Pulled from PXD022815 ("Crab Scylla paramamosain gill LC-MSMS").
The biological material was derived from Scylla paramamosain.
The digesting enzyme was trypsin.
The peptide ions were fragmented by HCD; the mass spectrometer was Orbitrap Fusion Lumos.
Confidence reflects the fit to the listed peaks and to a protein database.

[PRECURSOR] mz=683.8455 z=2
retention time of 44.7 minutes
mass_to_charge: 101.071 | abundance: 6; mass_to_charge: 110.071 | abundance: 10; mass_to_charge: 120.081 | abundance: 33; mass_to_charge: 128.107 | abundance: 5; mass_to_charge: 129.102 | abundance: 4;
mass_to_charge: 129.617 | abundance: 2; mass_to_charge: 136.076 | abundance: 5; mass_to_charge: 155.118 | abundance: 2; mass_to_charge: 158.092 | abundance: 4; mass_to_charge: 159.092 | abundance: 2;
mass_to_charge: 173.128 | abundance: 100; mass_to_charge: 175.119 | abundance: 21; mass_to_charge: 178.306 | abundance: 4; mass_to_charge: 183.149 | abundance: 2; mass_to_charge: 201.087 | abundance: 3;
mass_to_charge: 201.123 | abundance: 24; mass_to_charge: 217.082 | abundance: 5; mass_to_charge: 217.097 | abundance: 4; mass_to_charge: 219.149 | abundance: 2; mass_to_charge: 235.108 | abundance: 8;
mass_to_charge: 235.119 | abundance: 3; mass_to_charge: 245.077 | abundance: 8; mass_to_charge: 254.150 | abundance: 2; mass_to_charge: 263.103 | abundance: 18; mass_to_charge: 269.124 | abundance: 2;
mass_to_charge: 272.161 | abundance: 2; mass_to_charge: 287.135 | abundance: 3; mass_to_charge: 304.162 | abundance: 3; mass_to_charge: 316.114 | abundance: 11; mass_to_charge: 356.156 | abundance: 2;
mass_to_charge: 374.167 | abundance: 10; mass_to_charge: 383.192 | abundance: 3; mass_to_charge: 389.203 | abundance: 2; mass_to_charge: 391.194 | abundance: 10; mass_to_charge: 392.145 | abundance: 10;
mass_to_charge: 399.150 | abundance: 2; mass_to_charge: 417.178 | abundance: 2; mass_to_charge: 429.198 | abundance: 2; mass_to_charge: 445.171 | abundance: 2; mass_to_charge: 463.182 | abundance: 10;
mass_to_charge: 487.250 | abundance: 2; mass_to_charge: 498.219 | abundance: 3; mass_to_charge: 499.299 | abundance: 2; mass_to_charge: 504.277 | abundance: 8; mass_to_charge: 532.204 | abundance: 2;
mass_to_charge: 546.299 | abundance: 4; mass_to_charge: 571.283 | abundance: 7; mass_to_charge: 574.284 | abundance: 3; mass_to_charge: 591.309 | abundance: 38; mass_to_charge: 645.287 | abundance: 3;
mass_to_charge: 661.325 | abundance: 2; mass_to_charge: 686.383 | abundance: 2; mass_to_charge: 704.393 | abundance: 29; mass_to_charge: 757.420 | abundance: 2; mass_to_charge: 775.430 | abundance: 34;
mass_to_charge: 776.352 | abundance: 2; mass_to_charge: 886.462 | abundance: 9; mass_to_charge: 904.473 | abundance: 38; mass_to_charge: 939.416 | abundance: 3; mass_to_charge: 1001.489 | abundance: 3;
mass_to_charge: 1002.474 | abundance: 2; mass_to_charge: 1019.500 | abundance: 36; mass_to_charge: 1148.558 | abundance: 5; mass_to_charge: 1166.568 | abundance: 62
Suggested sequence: TVFDEAISISER
Certainty: 0.99
Alternatives: none
Modified residues: none
Theoretical neutral mass: 1365.6776 Da
Error: -0.9 ppm
Intensity explained: 86%
Cleavages seen: 10 of 11
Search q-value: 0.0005
Protein match: Carbonic anhydrase (O3P69_014274, A0AAW0TB33)
Measured neutral mass: 1365.676 Da
Order not shown by the fragments: T1-V2
What each peak is: {"173.128": "a2", "1166.568": "y10", "904.473": "y8", "591.309": "y5", "1019.500": "y9", "775.430": "y7", "120.081": "F immonium", "704.393": "y6", "201.123": "b2", "175.119": "y1", "263.103": "int FD", "316.114": "int DEA", "392.145": "int FDE", "391.194": "y3", "463.182": "int FDEA", "374.167": "y3-NH3", "886.462": "y8-H2O", "245.077": "int DE", "235.108": "int FD-CO", "504.277": "y4", "1148.558": "y10-H2O", "217.082": "int SE", "158.092": "y1-NH3", "645.287": "b6-H2O", "1001.489": "y9-H2O", "574.284": "y5-NH3", "304.162": "y2", "201.087": "int EA", "287.135": "y2-NH3", "272.161": "int AIS", "757.420": "y7-H2O", "254.150": "int AIS-H2O", "487.250": "y4-NH3", "686.383": "y6-H2O", "1002.474": "y9-NH3", "429.198": "int DEAI"}